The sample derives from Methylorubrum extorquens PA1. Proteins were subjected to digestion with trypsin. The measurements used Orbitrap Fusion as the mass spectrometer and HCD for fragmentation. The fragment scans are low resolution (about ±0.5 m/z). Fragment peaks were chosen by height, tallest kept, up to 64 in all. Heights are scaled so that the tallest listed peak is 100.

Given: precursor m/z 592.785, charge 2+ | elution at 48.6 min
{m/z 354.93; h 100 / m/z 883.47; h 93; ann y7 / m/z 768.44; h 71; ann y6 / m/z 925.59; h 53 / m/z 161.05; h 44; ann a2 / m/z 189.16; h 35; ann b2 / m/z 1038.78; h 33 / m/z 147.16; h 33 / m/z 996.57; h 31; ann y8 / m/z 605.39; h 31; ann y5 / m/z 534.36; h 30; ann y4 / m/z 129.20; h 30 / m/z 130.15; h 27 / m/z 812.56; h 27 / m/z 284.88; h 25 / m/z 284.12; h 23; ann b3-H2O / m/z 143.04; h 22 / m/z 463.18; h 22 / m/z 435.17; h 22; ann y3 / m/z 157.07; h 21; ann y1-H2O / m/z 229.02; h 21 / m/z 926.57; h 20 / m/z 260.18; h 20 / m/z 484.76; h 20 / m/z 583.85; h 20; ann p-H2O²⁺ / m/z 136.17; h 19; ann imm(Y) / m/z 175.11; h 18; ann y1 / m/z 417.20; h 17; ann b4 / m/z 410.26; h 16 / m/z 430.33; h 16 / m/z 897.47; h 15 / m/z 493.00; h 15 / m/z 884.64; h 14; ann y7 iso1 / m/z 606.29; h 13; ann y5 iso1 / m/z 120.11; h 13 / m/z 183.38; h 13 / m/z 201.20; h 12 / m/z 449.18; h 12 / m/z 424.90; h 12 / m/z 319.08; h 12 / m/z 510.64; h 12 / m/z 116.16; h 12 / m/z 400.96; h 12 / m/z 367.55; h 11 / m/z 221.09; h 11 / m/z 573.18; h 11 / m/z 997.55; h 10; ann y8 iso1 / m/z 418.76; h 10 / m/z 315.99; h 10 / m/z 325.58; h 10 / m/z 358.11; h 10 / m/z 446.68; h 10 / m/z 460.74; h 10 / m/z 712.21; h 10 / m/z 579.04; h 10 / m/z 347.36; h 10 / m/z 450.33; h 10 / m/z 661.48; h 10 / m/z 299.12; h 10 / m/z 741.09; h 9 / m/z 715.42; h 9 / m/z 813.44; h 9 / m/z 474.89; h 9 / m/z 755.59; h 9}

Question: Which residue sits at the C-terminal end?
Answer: Arginine, i.e. R.

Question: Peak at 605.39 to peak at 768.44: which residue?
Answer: The spacing comes out at 163.05. That corresponds to tyrosine (Y), residue mass 163.06.

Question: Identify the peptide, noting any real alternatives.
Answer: TSIDYAVMER
Match confidence: confident
Alternatives: n/a

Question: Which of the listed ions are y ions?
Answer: y1, y3, y4, y5, y6, y7 and y8.